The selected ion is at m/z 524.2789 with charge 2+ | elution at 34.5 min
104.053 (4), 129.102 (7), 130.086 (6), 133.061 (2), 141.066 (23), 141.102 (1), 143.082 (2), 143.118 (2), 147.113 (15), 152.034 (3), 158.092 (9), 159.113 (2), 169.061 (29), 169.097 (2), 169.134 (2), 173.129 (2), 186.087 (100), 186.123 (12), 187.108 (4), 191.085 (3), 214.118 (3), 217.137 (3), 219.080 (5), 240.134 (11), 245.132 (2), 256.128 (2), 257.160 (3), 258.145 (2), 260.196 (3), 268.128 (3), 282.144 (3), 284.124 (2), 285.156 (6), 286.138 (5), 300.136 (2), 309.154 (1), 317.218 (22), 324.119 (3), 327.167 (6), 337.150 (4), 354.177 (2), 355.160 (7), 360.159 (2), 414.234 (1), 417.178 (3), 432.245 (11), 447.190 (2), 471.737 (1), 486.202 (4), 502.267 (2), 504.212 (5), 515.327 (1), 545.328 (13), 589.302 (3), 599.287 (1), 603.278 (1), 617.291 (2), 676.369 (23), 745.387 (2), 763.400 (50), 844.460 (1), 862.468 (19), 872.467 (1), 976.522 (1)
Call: ANVSMLDGIK
Probability correct: 99%
Monoisotopic mass: 1046.5430 Da; Matched intensity: 81%; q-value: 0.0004; Observed mass: 1046.543 Da; Residues the ladder does not order: A1-N2
Fragment ions:
- y1, 147.113
- y2, 260.196
- y3, 317.218
- y4, 432.245
- y5, 545.328
- y6, 676.369
- y7, 763.400
- y8, 862.468
- b2, 186.087
- b3, 285.156
- y1-H2O, 129.102
- y1-NH3, 130.086
- y4-H2O, 414.234
- y7-H2O, 745.387
- y8-H2O, 844.460
- b2-NH3, 169.061
- b3-NH3, 268.128
- b4-H2O, 354.177
- b4-NH3, 355.160
- b5-NH3, 486.202
- b6-NH3, 599.287
- a2, 158.092
- a3, 257.160
- internal VS-CO, 159.113
- internal VS-H2O, 169.097
- internal NV-CO, 186.123
- internal VS, 187.108
- internal SM-CO, 191.085
- internal NV, 214.118
- internal ML-CO, 217.137
- internal SM, 219.080
- internal ML, 245.132
- internal LDG, 286.138
- internal MLD, 360.159
- internal MLDG, 417.178
- internal SMLD, 447.190
- imm. M, 104.053

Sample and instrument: Protein cleavage by trypsin. Mass spectrometer: Q Exactive HF. Fragmentation method: HCD.